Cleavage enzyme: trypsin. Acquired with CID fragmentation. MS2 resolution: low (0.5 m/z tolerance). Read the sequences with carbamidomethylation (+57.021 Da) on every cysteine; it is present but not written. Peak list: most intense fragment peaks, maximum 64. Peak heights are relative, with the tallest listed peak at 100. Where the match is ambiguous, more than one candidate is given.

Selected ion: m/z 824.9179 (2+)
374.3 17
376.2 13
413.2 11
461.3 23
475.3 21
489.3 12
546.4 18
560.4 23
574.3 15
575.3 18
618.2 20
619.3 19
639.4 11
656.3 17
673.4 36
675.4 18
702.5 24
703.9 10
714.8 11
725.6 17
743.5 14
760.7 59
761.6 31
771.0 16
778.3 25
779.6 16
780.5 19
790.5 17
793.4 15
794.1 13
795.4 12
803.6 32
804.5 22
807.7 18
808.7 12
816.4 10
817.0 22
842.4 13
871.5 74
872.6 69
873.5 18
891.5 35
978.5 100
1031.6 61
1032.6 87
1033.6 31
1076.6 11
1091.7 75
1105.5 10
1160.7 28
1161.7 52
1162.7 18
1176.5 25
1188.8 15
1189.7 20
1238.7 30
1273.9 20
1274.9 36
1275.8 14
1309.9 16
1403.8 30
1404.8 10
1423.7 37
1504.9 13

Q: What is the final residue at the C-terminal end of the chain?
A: K, that is, lysine.

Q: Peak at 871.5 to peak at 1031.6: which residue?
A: Between the peaks lies a gap of 160.1, matching cysteine (C) with carbamidomethylation, for which the residue mass is 160.0.

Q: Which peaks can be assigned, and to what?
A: 374.3 = y3; 376.2 = b3; 461.3 = y4; 489.3 = b4; 574.3 = y5; 618.2 = b5; 778.3 = b6; 871.5 = y8; 1031.6 = y9; 1160.7 = y10; 1403.8 = b12; 1404.8 = b12 13C

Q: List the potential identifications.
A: M(+15.99)VELECPSIISQVK
Assignment confidence: very strong, 99%

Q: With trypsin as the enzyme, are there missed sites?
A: No site was missed.

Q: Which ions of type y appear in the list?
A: y3, y4, y5, y8, y9 and y10.

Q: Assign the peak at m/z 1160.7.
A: The peak at m/z 1160.7 is the ion y10, which here means the last 10 residues (ECPSIISQVK), charge 1+.